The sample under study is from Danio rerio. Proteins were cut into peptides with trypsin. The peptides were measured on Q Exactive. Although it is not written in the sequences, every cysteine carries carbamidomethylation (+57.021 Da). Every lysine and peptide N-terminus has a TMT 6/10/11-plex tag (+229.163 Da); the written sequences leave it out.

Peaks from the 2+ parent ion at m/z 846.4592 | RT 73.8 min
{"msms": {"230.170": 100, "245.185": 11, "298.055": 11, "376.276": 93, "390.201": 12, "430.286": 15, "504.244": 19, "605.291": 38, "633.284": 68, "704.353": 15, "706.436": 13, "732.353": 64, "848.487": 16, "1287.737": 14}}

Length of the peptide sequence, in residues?
Its length is 10 residues.

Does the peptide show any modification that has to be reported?
Modifications to report: none.

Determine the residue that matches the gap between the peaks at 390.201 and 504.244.
Here the gap is 114.043, a match for asparagine (N) with its residue mass of 114.043.

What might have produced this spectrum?
CNEVIGWLDK
Assignment confidence: 99%

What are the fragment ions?
cleaved tag at 230.170, y1 at 376.276, b3 at 633.284, b4 at 732.353, a3 at 605.291, b2 at 504.244, b1 at 390.201

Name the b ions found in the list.
b1, b2, b3 and b4.

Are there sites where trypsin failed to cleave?
Zero missed sites.

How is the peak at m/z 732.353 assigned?
The annotation at m/z 732.353 is b4, which stands for the first 4 residues (CNEV), charge 1+.

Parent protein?
Heat shock cognate 71 kDa protein (hspa8, Q90473), residues 574 to 583.